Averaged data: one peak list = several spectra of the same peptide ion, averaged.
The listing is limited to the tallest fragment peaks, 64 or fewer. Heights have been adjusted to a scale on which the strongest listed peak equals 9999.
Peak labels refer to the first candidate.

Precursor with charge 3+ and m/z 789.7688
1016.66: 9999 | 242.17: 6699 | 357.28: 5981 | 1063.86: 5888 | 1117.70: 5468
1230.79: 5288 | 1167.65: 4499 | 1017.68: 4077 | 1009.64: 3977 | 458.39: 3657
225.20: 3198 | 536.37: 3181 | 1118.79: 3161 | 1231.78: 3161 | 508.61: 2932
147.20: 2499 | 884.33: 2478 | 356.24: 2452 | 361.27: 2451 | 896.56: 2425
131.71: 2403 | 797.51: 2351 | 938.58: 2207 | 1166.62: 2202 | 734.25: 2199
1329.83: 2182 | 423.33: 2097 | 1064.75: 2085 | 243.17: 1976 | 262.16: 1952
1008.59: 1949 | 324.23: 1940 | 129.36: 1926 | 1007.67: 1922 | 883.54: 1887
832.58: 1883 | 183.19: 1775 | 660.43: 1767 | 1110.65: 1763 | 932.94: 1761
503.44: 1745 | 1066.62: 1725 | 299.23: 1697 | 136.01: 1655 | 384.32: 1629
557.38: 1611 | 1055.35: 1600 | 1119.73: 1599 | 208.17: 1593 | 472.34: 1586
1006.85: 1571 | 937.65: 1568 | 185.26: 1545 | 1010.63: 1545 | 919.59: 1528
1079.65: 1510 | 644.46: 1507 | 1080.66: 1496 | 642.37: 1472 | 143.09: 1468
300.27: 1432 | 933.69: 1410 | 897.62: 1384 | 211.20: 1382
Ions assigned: y1 at 147.20, y3 at 357.28, y4 at 458.39, y5 at 557.38, y8 at 832.58, y9 at 919.59, y10 at 1016.66, y11 at 1117.70, y12 at 1230.79, y13 at 1329.83, y14++ at 734.25, y19++ at 1006.85, y20++ at 1063.86, b2 at 242.17, b3 at 356.24, b4 at 503.44, b2-NH3 at 225.20, y17++ or b8-H2O at 883.54, y10 iso1 at 1017.68, y11 iso1 at 1118.79, y12 iso1 at 1231.78
First choice: LQNFVIGEHVLTPSSSTVTPIK
ID confidence: 99%
Mods: none
Theoretical neutral mass: 2366.2846 Da
Explained intensity: 47%
Bonds covered: 14 of 21

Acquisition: Taxonomy: Zea mays. Fragmentation | HCD. Fragment m/z values are accurate only to about 0.5.